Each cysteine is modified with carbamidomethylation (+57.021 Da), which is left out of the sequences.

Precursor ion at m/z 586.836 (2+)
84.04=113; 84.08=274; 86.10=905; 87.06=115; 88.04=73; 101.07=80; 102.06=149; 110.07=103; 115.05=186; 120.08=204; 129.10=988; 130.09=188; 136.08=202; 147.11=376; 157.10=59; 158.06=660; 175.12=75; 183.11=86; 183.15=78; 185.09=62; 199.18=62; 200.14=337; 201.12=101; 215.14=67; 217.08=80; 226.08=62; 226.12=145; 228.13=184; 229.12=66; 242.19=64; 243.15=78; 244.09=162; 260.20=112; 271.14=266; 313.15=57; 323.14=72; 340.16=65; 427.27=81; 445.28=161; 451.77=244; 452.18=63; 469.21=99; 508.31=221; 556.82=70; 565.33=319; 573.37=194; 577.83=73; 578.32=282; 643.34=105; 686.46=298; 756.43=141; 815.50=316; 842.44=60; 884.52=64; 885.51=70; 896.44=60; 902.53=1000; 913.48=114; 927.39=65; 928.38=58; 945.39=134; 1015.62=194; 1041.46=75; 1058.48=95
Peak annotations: 147.11 -> y1, 260.20 -> y2, 445.28 -> y4, 573.37 -> y5, 686.46 -> y6, 815.50 -> y7, 902.53 -> y8, 451.77 -> y8²⁺, 1015.62 -> y9, 508.31 -> y9²⁺, 129.10 -> y1-H2O, 130.09 -> y1-NH3, 242.19 -> y2-H2O, 427.27 -> y4-H2O, 884.52 -> y8-H2O, 885.51 -> y8-NH3, 896.44 -> b8-NH3, 183.11 -> internal LS-H2O, 201.12 -> internal LS, 217.08 -> internal SE, 243.15 -> internal KN, 84.04 -> imm. E-H2O, 84.08 -> imm. K-NH3, 86.10 -> imm. L/I, 87.06 -> imm. N, 102.06 -> imm. E
Leading candidate: (+42.01)-N(+0.98)LSELKNALK
P(correct): 85%
Chemical formula: C51H89N13O18 | Theoretical neutral mass: 1171.6449 Da | Order taken from the database: N7-A8

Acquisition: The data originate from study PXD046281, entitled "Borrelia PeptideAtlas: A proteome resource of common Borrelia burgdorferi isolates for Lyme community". The sample is from Borreliella burgdorferi. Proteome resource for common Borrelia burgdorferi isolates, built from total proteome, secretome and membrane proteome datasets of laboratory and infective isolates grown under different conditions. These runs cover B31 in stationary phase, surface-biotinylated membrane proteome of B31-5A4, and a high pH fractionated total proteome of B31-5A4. Conditions of this sample: run type: fraction series; strain: B31-5A4; extract: total proteome, high pH reversed-phase fractionation; fraction: fraction 7.